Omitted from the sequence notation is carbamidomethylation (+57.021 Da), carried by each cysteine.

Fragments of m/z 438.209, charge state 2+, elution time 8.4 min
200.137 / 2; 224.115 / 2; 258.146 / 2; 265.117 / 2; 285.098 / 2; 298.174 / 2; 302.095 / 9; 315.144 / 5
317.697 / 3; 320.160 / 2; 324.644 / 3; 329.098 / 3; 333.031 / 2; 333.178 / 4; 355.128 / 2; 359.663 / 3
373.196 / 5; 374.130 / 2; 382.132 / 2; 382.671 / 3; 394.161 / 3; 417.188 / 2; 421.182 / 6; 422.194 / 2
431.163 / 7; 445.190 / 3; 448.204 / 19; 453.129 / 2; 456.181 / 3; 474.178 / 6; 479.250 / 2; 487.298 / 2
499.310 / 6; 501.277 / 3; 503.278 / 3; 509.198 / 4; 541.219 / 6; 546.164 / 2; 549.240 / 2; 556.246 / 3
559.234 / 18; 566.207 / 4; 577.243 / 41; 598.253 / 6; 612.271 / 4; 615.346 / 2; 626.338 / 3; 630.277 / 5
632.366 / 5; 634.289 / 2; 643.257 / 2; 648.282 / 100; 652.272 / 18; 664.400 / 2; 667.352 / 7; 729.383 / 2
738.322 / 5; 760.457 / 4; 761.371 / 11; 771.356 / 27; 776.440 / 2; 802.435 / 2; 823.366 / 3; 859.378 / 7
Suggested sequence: NLAEDGEK - very high
Elemental formula: C35H58N10O16
Calculated monoisotopic mass: 874.4032 Da
Explained intensity: 48%
Backbone bonds with an ion: 5 of 7
Protein: Phospholipid/cholesterol/gamma-HCH transport system substrate-binding protein (SAMN05444388_10254, A0A1M5IDS1)
Observed mass: 874.403 Da
Residues the ladder does not order: G6-K8
Fragment matches:
200.137 / 2 (a2); 224.115 / 2 (?); 258.146 / 2 (y2-H2O); 265.117 / 2 (?); 285.098 / 2 (?); 298.174 / 2 (?); 302.095 / 9 (?); 315.144 / 5 (?)
317.697 / 3 (?); 320.160 / 2 (?); 324.644 / 3 (y6²⁺); 329.098 / 3 (?); 333.031 / 2 (?); 333.178 / 4 (y3); 355.128 / 2 (?); 359.663 / 3 (?)
373.196 / 5 (?); 374.130 / 2 (?); 382.132 / 2 (?); 382.671 / 3 (?); 394.161 / 3 (?); 417.188 / 2 (?); 421.182 / 6 (?); 422.194 / 2 (?)
431.163 / 7 (?); 445.190 / 3 (?); 448.204 / 19 (y4); 453.129 / 2 (?); 456.181 / 3 (?); 474.178 / 6 (?); 479.250 / 2 (?); 487.298 / 2 (?)
499.310 / 6 (?); 501.277 / 3 (?); 503.278 / 3 (?); 509.198 / 4 (?); 541.219 / 6 (?); 546.164 / 2 (?); 549.240 / 2 (?); 556.246 / 3 (?)
559.234 / 18 (y5-H2O); 566.207 / 4 (?); 577.243 / 41 (y5); 598.253 / 6 (?); 612.271 / 4 (?); 615.346 / 2 (?); 626.338 / 3 (?); 630.277 / 5 (y6-H2O)
632.366 / 5 (?); 634.289 / 2 (?); 643.257 / 2 (?); 648.282 / 100 (y6); 652.272 / 18 (?); 664.400 / 2 (?); 667.352 / 7 (?); 729.383 / 2 (?)
738.322 / 5 (?); 760.457 / 4 (?); 761.371 / 11 (y7); 771.356 / 27 (?); 776.440 / 2 (?); 802.435 / 2 (?); 823.366 / 3 (?); 859.378 / 7 (?)

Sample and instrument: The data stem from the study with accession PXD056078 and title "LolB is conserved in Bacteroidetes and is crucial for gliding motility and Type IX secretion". In terms of species, the sample is from Flavobacterium johnsoniae. The proteins were cleaved with trypsin. The instrument used was timsTOF Pro.